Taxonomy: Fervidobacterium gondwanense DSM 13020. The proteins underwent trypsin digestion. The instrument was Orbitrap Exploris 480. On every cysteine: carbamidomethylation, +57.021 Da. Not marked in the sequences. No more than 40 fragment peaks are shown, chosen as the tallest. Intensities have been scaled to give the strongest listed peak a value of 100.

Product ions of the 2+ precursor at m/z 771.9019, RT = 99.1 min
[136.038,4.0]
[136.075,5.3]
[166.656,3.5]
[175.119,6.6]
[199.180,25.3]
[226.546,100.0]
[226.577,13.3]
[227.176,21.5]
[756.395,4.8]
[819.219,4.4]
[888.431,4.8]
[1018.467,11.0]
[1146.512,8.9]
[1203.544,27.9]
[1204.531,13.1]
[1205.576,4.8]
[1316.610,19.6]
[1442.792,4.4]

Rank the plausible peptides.
IIIGGAMMFTFWR [near certain]

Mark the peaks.
y10 1203.54, a2 199.18, b2 227.18, y11 1316.61, y7 1018.47, y9 1146.51, y1 175.12, y5 756.40